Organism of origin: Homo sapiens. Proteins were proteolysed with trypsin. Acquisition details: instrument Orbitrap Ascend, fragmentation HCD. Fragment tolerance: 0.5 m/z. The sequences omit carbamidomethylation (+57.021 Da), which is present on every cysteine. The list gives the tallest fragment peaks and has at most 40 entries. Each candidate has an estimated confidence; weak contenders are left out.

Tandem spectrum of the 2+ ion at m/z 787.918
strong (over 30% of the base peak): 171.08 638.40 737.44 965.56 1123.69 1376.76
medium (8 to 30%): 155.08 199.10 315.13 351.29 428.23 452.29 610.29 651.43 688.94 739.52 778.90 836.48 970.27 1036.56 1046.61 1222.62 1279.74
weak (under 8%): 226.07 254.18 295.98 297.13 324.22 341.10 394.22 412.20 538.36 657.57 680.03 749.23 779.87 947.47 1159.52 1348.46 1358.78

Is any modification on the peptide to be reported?
Yes, this peptide carries a heavy SILAC label on K15.

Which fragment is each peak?
y1+ +K[+8.0142] 155.08, y2+ +C 315.13, y3+ +L 428.23, y5+ +PL 638.40, y8+ +PTE 965.56, y9+ +A 1036.56, y10+ +S 1123.69, y11+ +V 1222.62, y12+ +G 1279.74, y13+ +P 1376.76, y13++ 688.94, y14++ +P 737.44, b2+ +TP 199.10, b5+ +PGV 452.29, b7+ +SA 610.29, y8-H2O+ 947.47, y13-H2O+ 1358.78, y13-H2O++ 680.03, a2+ 171.08, precursor-H2O++ 778.90

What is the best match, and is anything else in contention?
TPPGVSAPTEPLLCK[+8.0142] (prob. 99%)

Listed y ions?
y1, y2, y3, y5, y8, y9, y10, y11, y12, y13 and y14.